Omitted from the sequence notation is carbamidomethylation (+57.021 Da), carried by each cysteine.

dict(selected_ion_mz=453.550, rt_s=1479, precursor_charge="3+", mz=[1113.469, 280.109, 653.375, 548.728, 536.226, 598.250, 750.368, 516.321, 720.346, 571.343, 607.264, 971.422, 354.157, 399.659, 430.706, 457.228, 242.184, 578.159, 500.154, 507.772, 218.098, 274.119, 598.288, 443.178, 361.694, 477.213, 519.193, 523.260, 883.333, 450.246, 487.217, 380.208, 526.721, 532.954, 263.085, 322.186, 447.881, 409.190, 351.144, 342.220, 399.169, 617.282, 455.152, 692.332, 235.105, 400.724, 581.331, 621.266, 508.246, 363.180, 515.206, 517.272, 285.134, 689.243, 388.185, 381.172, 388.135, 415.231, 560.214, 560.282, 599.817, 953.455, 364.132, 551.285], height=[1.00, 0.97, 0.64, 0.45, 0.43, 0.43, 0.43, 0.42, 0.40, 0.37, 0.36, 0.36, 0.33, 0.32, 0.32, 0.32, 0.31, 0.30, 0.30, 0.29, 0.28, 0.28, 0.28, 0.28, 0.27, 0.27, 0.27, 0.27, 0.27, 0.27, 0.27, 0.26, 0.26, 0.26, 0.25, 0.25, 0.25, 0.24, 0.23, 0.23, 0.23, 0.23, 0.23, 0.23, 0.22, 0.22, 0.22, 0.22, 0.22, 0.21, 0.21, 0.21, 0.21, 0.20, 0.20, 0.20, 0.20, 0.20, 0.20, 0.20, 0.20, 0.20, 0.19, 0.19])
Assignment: CFNHFHGVNVK (95%)
Formula: C61H87N19O15S; Calculated monoisotopic mass: 1357.6350 Da; Intensity explained: 27%; Bond coverage: 5 of 10; Stretches of unproven order: F2-H4, G7-N9, V10-K11
Interpreted peaks: 516.321 [y5] | 653.375 [y6] | 400.724 [y7 2+] | 599.817 [y10 2+] | 280.109 [b4 2+] | 1113.469 [b9] | 689.243 [b5-NH3] | 883.333 [b7-NH3] | 548.728 [b9-NH3 2+] | 598.250 [b10-NH3 2+] | 447.881 [prec-NH3 3+]

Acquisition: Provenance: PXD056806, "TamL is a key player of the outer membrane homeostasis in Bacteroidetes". Organism: Flavobacterium johnsoniae. Sample conditions: medium: CYE medium. Cleaved with trypsin. The instrument used was timsTOF Pro.